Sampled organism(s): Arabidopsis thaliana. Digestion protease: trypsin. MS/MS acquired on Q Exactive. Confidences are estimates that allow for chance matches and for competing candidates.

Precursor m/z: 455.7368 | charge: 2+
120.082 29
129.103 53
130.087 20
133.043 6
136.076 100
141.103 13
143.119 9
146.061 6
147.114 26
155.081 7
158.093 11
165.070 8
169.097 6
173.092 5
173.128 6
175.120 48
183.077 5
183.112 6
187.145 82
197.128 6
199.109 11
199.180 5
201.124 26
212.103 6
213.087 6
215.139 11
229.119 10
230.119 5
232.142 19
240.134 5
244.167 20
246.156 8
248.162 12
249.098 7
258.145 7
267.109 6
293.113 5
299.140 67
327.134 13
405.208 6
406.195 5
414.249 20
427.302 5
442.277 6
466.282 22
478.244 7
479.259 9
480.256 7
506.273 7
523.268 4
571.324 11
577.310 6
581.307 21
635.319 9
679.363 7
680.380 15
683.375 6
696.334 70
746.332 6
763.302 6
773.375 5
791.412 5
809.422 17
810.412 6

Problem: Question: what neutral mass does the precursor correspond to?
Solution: 909.459 Da. Working: subtract the proton mass 1.00728 from the m/z, then multiply by 2.

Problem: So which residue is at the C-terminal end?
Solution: Residue: arginine (R).

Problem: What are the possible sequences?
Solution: TLDDYKR
Estimated probability: 98%

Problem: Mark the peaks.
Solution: y1 +R 175.120, y3 +YK 466.282, y4 +D 581.307, y5 +D 696.334, y6 +L 809.422, y6²⁺ 405.208, b2 +TL 215.139, y1-NH3 158.093, y6-H2O 791.412, b2-H2O 197.128, a2 187.145, internal-LD-CO 201.124, internal-LD 229.119, imm. Y 136.076